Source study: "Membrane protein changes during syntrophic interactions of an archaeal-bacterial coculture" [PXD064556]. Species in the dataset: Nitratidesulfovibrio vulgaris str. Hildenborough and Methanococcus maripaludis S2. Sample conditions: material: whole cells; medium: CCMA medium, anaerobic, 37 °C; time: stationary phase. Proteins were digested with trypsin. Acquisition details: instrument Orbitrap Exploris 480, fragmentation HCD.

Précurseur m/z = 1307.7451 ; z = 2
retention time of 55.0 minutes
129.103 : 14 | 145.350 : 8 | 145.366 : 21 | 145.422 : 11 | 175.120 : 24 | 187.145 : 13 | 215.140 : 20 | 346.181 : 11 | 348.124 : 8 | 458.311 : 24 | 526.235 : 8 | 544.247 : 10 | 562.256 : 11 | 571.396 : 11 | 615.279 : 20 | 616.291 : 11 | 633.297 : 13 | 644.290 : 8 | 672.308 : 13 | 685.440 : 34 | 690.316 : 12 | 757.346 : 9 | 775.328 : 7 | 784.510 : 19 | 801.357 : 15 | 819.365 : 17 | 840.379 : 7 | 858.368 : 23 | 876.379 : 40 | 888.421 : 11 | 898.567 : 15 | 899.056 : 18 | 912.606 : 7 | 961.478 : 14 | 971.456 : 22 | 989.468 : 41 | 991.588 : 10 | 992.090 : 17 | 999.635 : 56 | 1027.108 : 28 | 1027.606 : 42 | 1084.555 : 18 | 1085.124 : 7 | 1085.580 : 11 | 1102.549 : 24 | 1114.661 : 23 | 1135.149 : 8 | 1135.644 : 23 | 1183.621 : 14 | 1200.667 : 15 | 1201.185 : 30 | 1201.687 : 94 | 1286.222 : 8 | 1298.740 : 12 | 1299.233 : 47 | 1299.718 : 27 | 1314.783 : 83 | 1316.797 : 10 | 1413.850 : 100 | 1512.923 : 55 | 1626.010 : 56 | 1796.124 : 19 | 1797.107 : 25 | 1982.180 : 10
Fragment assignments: y1 = 175.120, y4 = 458.311, y5 = 571.396, y6 = 685.440, y7 = 784.510, y8 = 912.606, y9 = 999.635, y10 = 1114.661, y11 = 1201.687, y12 = 1314.783, y13 = 1413.850, y14 = 1512.923, y15 = 1626.010, y17 = 1796.124, y17++ = 898.567, y19 = 1982.180, y19++ = 991.588, y20++ = 1027.108, y22++ = 1135.149, y23++ = 1200.667, b2 = 215.140, b3 = 346.181, b5 = 562.256, b6 = 633.297, b7 = 690.316, b8 = 819.365, b9 = 876.379, b10 = 989.468, b11 = 1102.549, b5-H2O = 544.247, b6-H2O = 615.279, b7-H2O = 672.308, b8-H2O = 801.357, b9-H2O = 858.368, b10-H2O = 971.456, b12-H2O = 1183.621, a2 = 187.145, a10 = 961.478, prec-H2O++ = 1298.740, prec-NH3++ = 1299.233, internal-MTD = 348.124, y19++ 13C = 992.090, y20++ 13C = 1027.606
Peptide: TLMTDAGEGILVVLSDSKVNLGLIR
Estimated confidence: 90%
Elemental formula: C114H200N30O37S; Precursor mass error: +13.2 ppm; Intensity explained: 80%; Bonds covered: 20 of 24; Organism: Methanococcus maripaludis; Precursor neutral mass: 2613.476 Da